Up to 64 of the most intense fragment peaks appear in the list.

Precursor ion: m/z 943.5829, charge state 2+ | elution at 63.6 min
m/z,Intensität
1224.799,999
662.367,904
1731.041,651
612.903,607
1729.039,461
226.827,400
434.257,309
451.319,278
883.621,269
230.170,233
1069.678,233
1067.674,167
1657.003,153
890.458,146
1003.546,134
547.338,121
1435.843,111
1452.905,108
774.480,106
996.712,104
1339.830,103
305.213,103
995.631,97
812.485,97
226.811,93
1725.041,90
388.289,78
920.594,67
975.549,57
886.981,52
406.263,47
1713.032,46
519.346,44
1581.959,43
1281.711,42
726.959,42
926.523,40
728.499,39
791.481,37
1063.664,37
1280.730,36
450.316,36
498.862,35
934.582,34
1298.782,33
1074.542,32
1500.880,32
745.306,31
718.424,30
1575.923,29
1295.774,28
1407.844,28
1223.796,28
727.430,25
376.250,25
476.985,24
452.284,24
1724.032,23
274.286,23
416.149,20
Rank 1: (+304.21)-ELDPMIK(+304.21)K(+304.21)
Probability: 50%
Next best: (+304.21)-ELDPMLK(+304.21)K(+304.21) (confidence 50%)
These differ only by I and L, which have the same mass.
Peaks accounted for (best match): 305.213 [whole tag]; 406.263 [a1]; 434.257 [b1]; 451.319 [y1]; 519.346 [a2]; 547.338 [b2]; 612.903 [y5++]; 662.367 [b3]; 718.424 [b7++]; 726.959 [y7++]; 774.480 [int. PMIK(+304.21)]; 883.621 [y2]; 890.458 [b5]; 934.582 [precursor-H2O++]; 975.549 [a6]; 996.712 [y3]; 1003.546 [b6]; 1224.799 [y5]; 1339.830 [y6]; 1407.844 [a7]; 1435.843 [b7]; 1452.905 [y7]

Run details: Digest: trypsin. Spectrometer: Orbitrap Fusion Lumos.